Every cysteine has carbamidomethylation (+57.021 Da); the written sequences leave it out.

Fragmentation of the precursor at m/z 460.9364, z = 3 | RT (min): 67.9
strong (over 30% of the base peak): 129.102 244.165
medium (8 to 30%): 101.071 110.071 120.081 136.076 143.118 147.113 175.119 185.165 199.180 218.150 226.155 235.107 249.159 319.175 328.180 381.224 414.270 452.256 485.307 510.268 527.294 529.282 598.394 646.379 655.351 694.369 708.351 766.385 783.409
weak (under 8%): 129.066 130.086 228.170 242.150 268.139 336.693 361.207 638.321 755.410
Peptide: QRLEQQLAGIPK
Certainty: 99%
Molecular formula: C60H105N19O18
Calculated monoisotopic mass: 1379.7885 Da
Error: -0.8 ppm
Matched intensity: 63%
Backbone bonds with an ion: 7 of 11
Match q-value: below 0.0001
Protein's organism: Mus musculus
Neutral mass: 1379.787 Da
Order not shown by the fragments: Q1-E4, G9-I10
Fragment assignments:
- a1, 101.071
- internal AG, 129.066
- y1-18, 129.102
- y1-17, 130.086
- y1, 147.113
- y2-18, 226.155
- internal QL, 242.150
- y2, 244.165
- b2-17, 268.139
- b5-18^2, 319.175
- b5^2, 328.180
- b3-17, 381.224
- y4, 414.270
- y5, 485.307
- b4-17, 510.268
- b4, 527.294
- y6, 598.394
- b5-17, 638.321
- b5, 655.351
- a6, 755.410
- b6-17, 766.385
- b6, 783.409

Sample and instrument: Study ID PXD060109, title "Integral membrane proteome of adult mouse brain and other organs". This one is from Mus musculus. Sample conditions: genotype: wild type; material: intestine; extract: integral membrane fraction (carbonate-extracted); time: adult. The digest was prepared with trypsin.